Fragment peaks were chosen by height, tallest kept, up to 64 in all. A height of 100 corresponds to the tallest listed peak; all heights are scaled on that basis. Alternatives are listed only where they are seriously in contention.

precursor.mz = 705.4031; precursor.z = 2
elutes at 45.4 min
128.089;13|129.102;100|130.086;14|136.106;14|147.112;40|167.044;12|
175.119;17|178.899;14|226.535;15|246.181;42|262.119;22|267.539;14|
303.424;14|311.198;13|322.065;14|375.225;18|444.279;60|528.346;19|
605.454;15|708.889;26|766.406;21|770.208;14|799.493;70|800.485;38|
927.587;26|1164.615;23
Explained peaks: y1 = 147.112 | y2 = 246.181 | y3 = 375.225 | y7 = 799.493 | y8 = 927.587 | y9^2 = 528.346 | b10 = 1164.615 | y1-18 = 129.102 | y1-17 = 130.086
Peptide: (pyro)-QNEKKPTLIEVK, 99%
Modifications: cyclisation to pyroglutamate on the N-terminus; Calculated monoisotopic mass: 1408.7926 Da; Share of listed intensity explained: 51%; Backbone bonds with an ion: 6 of 11; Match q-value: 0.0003; Protein's organism: Bacillus atrophaeus; Observed mass: 1408.792 Da; Stretches of unproven order: Q1-E3, P6-I9

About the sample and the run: In terms of species, the sample is from Bacillus atrophaeus ATCC 9372. Experimental condition: strain: ATCC 9372; material: spores; extract: SDS-PAGE single band, trypsin digest. The enzyme used for digestion was trypsin. MS/MS acquired on Q Exactive HF.